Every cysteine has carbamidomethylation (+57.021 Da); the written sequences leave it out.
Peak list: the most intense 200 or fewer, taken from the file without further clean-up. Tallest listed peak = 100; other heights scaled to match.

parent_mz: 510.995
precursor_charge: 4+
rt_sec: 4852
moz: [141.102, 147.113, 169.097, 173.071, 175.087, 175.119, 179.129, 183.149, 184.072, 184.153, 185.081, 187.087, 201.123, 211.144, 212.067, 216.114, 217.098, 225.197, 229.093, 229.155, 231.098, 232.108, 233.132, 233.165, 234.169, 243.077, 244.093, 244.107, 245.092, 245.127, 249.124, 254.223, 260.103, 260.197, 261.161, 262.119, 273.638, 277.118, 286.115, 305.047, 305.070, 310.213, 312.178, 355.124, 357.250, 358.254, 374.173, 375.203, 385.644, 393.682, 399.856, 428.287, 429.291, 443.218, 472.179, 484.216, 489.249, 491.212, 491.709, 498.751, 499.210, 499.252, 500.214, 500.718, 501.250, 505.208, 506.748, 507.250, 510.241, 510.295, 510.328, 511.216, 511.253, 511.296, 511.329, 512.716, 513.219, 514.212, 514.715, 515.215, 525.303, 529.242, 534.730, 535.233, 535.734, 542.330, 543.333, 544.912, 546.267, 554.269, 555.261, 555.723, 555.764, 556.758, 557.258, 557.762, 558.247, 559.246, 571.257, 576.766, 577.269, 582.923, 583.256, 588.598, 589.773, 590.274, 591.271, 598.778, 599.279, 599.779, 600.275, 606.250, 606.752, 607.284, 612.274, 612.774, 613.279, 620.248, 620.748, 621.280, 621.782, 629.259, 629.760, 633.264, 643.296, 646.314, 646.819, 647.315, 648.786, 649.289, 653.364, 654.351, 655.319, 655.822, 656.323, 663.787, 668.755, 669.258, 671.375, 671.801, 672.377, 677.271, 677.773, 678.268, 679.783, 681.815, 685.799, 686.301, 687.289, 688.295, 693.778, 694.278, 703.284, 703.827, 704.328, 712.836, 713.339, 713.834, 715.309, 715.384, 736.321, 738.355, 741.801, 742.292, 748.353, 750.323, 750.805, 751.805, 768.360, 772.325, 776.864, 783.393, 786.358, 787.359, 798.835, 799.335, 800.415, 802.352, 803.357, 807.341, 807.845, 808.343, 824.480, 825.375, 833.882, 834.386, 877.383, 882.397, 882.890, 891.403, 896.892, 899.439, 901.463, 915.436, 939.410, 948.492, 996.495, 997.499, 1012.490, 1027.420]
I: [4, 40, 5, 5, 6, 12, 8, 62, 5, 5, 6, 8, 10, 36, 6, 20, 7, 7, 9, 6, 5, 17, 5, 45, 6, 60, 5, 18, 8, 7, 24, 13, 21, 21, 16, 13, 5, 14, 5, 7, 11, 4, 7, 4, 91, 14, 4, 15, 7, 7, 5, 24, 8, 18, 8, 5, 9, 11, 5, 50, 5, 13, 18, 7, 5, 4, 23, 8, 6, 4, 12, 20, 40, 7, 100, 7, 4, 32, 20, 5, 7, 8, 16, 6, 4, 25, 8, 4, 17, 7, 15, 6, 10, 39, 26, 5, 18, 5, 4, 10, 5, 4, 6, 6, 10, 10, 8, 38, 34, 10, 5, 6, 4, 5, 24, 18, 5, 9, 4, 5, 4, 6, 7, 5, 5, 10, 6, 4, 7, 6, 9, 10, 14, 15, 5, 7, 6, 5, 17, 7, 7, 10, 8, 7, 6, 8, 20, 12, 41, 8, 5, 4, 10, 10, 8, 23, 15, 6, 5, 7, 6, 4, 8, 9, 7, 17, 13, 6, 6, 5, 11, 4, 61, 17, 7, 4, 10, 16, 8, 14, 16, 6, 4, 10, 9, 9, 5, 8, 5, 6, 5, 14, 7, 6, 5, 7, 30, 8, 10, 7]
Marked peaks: -
What it could be: no confident match
Measured neutral mass: 2039.951 Da

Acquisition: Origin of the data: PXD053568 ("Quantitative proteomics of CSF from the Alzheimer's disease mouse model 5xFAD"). Organism of origin: Mus musculus. Sample details: material: cerebrospinal fluid. Protease used: trypsin. These are HCD spectra acquired on Q Exactive HF.